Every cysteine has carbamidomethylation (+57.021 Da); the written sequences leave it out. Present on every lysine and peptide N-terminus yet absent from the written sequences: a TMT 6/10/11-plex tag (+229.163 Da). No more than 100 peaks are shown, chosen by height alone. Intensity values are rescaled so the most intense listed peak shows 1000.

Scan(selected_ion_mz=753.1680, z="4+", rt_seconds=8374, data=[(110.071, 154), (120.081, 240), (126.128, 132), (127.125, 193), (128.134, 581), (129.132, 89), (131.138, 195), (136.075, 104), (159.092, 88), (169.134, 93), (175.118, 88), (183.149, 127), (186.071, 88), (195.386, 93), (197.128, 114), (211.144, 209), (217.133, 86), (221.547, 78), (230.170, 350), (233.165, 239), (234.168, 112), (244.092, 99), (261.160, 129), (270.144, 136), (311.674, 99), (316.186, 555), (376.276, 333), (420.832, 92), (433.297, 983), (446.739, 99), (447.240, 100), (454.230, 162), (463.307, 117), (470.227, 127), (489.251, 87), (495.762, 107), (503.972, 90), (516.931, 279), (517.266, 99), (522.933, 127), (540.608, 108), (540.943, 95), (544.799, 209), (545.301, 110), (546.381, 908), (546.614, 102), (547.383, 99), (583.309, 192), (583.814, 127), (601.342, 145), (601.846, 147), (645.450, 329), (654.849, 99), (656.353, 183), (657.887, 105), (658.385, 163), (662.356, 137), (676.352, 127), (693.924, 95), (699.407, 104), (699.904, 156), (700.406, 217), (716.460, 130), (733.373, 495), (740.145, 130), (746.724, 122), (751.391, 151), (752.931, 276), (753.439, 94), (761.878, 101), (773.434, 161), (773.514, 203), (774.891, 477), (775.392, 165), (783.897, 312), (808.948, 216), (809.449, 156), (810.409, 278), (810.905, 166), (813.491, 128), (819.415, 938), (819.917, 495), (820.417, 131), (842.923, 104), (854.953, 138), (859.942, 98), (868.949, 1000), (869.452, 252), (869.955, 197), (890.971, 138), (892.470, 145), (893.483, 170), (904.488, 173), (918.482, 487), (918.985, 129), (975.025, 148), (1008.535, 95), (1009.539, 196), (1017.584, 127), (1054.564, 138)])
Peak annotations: y1 = 376.276; y2 = 433.297; y3 = 546.381; y4 = 645.450; y6 = 773.514; b6++ = 470.227; b8++ = 583.309; b9++ = 676.352; b10++ = 733.373; b10+++ = 489.251; b11++ = 783.897; b11+++ = 522.933; b12++ = 819.415; b12+++ = 546.614; b13++ = 868.949; b14++ = 918.482; b15++ = 975.025; b11-H2O++ = 774.891; b12-H2O++ = 810.409; b13-H2O++ = 859.942; b16-H2O++ = 1009.539; immonium H = 110.071; immonium W = 159.092; whole tag = 230.170; reporter ion = 126.128; reporter ion = 127.125; reporter ion = 128.134; reporter ion = 129.132; reporter ion = 131.138; y3 M+1 = 547.383; b8++ M+1 = 583.814; b11-H2O++ M+1 = 775.392; b12-H2O++ M+1 = 810.905; b12++ M+1 = 819.917; b12++ M+2 = 820.417; b13++ M+1 = 869.452; b13++ M+2 = 869.955; b14++ M+1 = 918.985
Interpretation: DREHGDILWNTAVVISNSGAVLGK
Certainty: almost certain, 99%
Calculated monoisotopic mass: 3008.6449 Da
Precursor mass error: -0.7 ppm
Cleavages seen: 14 of 23
From protein: CN hydrolase domain-containing protein (UPB1, A0ABI8A9B9)
Protein positions: 170-193
Taxon: Felis catus
Measured neutral mass: 3008.643 Da
Order not shown by the fragments: D1-D6, S16-S18, G19-A20

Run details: The sample was prepared from Felis catus. The sample: material: kidney medulla. Proteins were proteolysed with trypsin. Source instrument: Orbitrap Fusion Lumos.